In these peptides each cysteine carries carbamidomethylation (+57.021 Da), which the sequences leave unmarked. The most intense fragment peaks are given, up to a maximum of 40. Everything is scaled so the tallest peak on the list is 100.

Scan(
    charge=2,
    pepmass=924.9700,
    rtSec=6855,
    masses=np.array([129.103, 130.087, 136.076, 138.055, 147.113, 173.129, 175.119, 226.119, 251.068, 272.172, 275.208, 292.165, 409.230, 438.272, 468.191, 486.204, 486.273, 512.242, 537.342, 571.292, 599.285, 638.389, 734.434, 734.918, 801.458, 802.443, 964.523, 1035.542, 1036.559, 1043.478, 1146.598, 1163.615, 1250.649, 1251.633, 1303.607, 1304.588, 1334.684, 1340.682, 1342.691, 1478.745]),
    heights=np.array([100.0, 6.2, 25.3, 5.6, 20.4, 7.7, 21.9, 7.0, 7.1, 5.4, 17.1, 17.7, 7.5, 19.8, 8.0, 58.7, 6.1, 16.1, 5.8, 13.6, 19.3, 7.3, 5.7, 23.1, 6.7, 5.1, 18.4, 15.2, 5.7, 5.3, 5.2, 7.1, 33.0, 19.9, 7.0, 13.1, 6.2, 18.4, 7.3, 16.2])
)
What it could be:
* [-17.0265]-QMKDISQAYYTVYKK	99%
Chemical formula: C85H129N19O25S; Calculated monoisotopic mass: 1847.9128 Da; Precursor error: +6.9 ppm; Bonds covered: 12 of 14; From protein: Annexin A3 (ANXA3, P12429); Position in protein: 124-138; Organism: Homo sapiens; Neutral mass: 1847.925 Da; Order not shown by the fragments: Q1-K3
What each peak is: 129.103 is y1-H2O, 130.087 is y1-NH3, 136.076 is immonium Y, 147.113 is y1, 275.208 is y2, 292.165 is YK internal, 438.272 is y3, 468.191 is b4-H2O, 486.204 is b4, 537.342 is y4, 571.292 is a5, 599.285 is b5, 638.389 is y5, 801.458 is y6, 964.523 is y7, 1035.542 is y8, 1146.598 is y9-NH3, 1163.615 is y9, 1250.649 is y10, 1478.745 is y12

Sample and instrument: The sample was sourced from Homo sapiens. Conditions of this sample: material: colon mucosa biopsy (sigmoid); clinical group: ulcerative colitis (non-inflamed tissue); method: nanoLC C18, Q Exactive Plus, positive DDA, label-free. Digestion: trypsin. For these spectra the fragmentation method was HCD.